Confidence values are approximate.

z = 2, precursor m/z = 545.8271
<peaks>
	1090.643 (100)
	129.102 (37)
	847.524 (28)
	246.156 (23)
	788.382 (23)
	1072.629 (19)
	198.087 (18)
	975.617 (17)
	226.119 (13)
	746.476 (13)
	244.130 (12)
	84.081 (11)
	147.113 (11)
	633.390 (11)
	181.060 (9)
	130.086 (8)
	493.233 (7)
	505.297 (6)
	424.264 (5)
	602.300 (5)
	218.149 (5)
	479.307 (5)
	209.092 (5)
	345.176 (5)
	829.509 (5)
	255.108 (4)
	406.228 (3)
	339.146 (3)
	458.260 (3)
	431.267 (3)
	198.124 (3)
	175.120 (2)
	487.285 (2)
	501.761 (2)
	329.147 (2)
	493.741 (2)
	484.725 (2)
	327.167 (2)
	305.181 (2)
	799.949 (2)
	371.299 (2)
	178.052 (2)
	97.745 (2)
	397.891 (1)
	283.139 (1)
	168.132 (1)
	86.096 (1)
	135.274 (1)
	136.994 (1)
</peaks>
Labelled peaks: y1 (147.11), y2 (218.15), y3 (305.18), y4 (406.23), y5 (505.30), y6 (633.39), y7 (746.48), y8 (847.52), y8++ (424.26), y9 (975.62), b2 (244.13), b3 (345.18), b4 (458.26), y1-H2O (129.10), y1-NH3 (130.09), y5-H2O (487.29), y8-H2O (829.51), y9-H2O++ (479.31), b2-H2O (226.12), b3-H2O (327.17), p (1090.64), imm. K-NH3 (84.08), imm. L/I (86.10)
Shortlist:
#1 DKTIKVTSAK, 99%
Chemical formula: C47H87N13O16; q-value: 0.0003; Order taken from the database: none

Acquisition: The sample was obtained from Flavobacterium johnsoniae. The study asks which PorP/SprF-like shuttle proteins recognize Type B C-terminal domains (CTDs) of type IX secretion substrates in Flavobacterium johnsoniae. Strains producing sfGFP fused to various CTDs, or periplasmic sfGFP as a control, were cross-linked and anti-GFP pull-downs were analysed by label-free quantitative proteomics, with three biological replicates each injected three times. Conditions of this sample: strain: CJ1827 (streptomycin-resistant derivative of ATCC 17061); material: cell lysate; medium: Casitone Yeast Extract (CYE); extract: anti-GFP co-immunoprecipitation after DSSO cross-linking. Cleaved with trypsin. The mass spectrometer used for acquisition was Q Exactive Plus. Peaks come from MaxQuant's processed lists, in which most multiply charged fragments are given as 1+.